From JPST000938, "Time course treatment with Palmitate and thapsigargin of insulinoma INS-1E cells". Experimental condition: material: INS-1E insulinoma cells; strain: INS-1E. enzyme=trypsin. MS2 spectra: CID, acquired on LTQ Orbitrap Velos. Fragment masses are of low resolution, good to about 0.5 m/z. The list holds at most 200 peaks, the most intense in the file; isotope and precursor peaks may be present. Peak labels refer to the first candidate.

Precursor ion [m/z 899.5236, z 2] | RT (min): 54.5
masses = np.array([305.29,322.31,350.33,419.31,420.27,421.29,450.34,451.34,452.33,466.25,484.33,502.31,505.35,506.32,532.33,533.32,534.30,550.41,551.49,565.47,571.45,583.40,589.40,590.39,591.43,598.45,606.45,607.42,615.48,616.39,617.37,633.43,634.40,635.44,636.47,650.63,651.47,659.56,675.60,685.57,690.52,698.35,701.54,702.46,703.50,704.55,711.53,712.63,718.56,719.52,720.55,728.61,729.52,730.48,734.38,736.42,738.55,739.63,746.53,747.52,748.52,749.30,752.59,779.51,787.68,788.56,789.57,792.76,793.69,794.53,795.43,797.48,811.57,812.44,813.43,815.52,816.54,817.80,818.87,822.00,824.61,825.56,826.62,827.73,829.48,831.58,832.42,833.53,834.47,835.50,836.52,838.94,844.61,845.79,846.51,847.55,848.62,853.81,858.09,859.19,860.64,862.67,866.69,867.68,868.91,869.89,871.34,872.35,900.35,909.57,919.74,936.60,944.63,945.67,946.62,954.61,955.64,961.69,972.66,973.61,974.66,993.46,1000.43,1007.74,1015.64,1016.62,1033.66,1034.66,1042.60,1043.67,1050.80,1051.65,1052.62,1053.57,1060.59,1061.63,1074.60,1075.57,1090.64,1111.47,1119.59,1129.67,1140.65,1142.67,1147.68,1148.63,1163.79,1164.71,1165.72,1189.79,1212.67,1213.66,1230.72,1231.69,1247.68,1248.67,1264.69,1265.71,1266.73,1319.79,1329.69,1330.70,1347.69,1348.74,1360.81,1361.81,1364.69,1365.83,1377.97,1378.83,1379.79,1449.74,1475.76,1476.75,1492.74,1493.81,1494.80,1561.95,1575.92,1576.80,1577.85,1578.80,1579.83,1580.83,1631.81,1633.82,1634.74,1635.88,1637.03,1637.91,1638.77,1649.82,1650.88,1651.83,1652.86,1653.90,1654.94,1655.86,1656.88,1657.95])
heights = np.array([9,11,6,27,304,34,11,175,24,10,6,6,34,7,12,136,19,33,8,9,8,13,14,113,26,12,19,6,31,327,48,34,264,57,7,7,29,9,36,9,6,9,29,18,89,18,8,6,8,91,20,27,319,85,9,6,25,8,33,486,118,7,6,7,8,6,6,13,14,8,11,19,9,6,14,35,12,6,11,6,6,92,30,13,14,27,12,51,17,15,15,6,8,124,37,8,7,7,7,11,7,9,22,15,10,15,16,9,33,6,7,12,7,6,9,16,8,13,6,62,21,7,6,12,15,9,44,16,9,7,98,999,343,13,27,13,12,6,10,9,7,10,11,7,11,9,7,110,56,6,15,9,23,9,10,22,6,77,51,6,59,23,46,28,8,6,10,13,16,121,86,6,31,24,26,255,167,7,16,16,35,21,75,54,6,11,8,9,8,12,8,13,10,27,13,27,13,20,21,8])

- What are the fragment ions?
  451.34 = y1 +K[+304.2054], 550.41 = y2 +V, 651.47 = y3 +T, 738.55 = y4 +S, 825.56 = y5 +S, 1051.65 = y7 +PE, 1164.71 = y8 +I, 1265.71 = y9 +T, 1378.83 = y10 +L, 420.27 = b1 +[+304.2054]-D, 533.32 = b2 +L, 634.40 = b3 +T, 747.52 = b4 +I, 973.61 = b6 +PE, 1060.59 = b7 +S, 1248.67 = b9 +ST, 1347.69 = b10 +V, 1033.66 = y7-H2O, 616.39 = b3-H2O, 729.52 = b4-H2O, 1230.72 = b9-H2O, 1329.69 = b10-H2O, 505.35 = a2, 719.52 = a4, 421.29 = b1 isotope, 452.33 = y1 isotope, 534.30 = b2 isotope, 551.49 = y2 isotope, 635.44 = b3 isotope, 730.48 = b4-H2O isotope, 739.63 = y4 isotope, 748.52 = b4 isotope, 974.66 = b6 isotope, 1034.66 = y7-H2O isotope, 1052.62 = y7 isotope, 1061.63 = b7 isotope, 1165.72 = y8 isotope, 1231.69 = b9-H2O isotope, 1266.73 = y9 isotope, 1330.70 = b10-H2O isotope, 1348.74 = b10 isotope, 1379.79 = y10 isotope

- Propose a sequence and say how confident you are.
  [+304.2054]-DLTIPESSTVK[+304.2054]
Match confidence: confident

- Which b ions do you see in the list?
  b1, b2, b3, b4, b6, b7, b9 and b10.

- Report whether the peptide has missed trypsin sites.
  Missed cleavages: none.

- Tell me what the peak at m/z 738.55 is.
  m/z 738.55, ion y4, the last 4 residues (STVK), charge 1+.

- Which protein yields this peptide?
  Cytokine-like nuclear factor N-PAC (Glyr1, Q5RKH0, Rattus norvegicus), residues 179 to 189.